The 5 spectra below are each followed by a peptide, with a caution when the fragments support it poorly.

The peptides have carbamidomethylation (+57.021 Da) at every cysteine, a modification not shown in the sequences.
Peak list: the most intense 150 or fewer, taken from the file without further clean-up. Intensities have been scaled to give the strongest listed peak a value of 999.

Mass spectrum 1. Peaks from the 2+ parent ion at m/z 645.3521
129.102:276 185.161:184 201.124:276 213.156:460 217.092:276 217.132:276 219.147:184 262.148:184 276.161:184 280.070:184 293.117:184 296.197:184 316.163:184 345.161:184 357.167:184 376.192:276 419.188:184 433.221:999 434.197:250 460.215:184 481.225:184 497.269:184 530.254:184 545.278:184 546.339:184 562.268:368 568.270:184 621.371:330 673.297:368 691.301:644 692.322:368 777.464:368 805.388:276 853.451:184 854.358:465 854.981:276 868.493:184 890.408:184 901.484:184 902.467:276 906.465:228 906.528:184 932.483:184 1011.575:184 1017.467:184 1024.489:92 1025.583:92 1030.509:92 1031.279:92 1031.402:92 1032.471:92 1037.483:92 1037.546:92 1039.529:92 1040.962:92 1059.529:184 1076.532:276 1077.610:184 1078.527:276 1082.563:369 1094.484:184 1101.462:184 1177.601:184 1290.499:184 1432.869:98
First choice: no peptide assigned

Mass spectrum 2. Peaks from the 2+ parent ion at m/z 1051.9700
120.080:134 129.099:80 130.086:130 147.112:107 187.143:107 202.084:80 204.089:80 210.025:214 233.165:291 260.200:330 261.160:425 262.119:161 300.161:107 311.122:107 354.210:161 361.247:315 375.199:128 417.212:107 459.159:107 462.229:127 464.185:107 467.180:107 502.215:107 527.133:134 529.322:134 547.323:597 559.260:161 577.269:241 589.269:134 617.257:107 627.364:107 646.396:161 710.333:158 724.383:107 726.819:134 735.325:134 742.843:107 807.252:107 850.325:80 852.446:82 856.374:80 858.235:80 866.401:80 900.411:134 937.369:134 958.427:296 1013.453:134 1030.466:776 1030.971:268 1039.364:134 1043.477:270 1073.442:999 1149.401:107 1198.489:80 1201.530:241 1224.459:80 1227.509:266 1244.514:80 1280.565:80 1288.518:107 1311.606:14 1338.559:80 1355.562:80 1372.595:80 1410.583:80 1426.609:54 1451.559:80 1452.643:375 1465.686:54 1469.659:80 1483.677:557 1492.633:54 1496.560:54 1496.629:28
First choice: unknown

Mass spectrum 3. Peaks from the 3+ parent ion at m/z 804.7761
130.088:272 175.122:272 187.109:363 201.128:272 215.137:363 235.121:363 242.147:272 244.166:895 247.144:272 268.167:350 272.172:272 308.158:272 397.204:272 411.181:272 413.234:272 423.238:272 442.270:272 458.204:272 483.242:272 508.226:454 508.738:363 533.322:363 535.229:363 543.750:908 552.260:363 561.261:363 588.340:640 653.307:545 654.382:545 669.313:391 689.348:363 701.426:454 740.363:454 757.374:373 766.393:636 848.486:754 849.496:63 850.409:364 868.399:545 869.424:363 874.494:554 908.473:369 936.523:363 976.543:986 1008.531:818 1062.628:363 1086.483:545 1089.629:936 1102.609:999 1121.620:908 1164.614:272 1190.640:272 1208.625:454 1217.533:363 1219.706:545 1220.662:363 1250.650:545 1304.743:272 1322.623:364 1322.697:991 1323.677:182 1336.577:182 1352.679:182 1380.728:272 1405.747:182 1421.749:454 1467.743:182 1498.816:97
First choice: not identified

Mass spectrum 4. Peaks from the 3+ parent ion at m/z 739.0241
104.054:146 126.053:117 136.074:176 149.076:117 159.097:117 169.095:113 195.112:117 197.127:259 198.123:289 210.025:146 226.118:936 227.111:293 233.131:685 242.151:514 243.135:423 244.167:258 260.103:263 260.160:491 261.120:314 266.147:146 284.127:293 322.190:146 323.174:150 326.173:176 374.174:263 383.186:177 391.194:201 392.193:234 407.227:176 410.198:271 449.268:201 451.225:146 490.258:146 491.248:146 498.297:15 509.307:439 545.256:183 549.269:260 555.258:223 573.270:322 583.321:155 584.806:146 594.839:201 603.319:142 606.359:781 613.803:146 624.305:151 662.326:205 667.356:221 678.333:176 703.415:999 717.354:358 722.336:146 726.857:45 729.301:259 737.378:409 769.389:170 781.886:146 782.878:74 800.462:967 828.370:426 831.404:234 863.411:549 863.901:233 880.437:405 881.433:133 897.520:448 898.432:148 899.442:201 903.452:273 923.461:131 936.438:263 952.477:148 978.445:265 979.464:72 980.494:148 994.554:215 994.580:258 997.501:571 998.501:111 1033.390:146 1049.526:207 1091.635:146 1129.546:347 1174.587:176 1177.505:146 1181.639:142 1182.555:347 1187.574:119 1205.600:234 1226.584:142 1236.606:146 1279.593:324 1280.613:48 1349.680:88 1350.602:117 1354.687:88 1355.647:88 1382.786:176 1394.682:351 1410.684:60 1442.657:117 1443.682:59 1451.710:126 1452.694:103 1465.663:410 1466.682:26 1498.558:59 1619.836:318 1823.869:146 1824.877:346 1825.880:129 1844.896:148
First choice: YPPGGTPVEVSKDDPGEVMQL [90%]
Matched intensity: 28%; Backbone bonds with an ion: 9 of 20
What each peak is: y2+ +QL at 260.160, y3+ +M at 391.194, b2+ +YP at 261.120, b6+ at 573.270, b8+ +PV at 769.389, b9+ +E at 898.432, b10+ +V at 997.501, b14+ at 1442.657, b17++ +PGE at 863.411, b18+ +V at 1824.877, b19++ +M at 978.445, y2-H2O+ at 242.151, y2-NH3+ at 243.135, y3-NH3+ at 374.174, y16-NH3++ at 863.901, b6-H2O+ at 555.258, b9-H2O+ at 880.437, a2+ at 233.131, internal-PGE at 284.127, internal-PVE at 326.173, imm. M at 104.054, imm. Y at 136.074, b9-H2O+ iso1 at 881.433, b10+ iso1 at 998.501, b18+ iso1 at 1825.880

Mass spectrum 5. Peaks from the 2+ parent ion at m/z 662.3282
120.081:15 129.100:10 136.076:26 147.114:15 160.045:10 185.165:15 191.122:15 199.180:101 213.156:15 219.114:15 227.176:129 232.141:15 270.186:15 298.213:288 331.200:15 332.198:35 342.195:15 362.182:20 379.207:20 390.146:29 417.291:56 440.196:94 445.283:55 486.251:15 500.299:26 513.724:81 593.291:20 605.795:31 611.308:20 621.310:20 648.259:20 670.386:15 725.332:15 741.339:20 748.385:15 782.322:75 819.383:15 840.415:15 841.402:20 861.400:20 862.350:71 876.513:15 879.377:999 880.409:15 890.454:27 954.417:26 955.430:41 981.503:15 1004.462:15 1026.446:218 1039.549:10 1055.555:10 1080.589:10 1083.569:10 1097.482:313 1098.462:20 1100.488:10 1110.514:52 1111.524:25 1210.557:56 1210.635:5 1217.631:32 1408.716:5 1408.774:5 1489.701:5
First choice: no peptide assigned

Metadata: The origin of the sample is Sus scrofa domesticus. Sperm pellets extracted in urea/thiourea/CHAPS buffer, cleaned by 1D SDS-PAGE, in-gel trypsin digestion; nanoLC C18 180 min gradient on TripleTOF 5600, data-dependent acquisition for the spectral library and SWATH for quantification. Recorded for this sample: material: spermatozoa. enzyme=trypsin. The spectra were recorded on TripleTOF 5600.